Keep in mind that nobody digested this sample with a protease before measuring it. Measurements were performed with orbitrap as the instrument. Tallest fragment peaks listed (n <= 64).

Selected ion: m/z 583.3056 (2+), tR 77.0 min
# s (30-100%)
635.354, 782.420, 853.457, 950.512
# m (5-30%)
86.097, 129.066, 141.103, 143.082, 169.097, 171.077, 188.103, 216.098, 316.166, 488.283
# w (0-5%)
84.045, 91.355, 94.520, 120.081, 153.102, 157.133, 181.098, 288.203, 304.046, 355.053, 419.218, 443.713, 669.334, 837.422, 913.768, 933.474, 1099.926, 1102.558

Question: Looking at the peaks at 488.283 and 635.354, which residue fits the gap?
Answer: A difference of 147.071 is observed; it matches phenylalanine (F), residue mass 147.068.

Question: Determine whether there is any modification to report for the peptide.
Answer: No, none to report.

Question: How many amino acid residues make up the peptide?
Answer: Number of residues: 10.

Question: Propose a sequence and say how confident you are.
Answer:
#1 NTPAFFAERL	0.99

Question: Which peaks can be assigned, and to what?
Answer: [(84.045, "Imm-E-H2O"), (86.097, "Imm-L/I"), (120.081, "Imm-F"), (141.103, "internal PA-CO"), (169.097, "internal PA"), (188.103, "a2"), (216.098, "b2"), (288.203, "y2"), (316.166, "internal PAF"), (488.283, "y4"), (635.354, "y5"), (782.420, "y6"), (853.457, "y7"), (950.512, "y8")]

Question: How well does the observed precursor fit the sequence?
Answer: The mass error is +3.3 ppm, as the calculated m/z is 583.3037.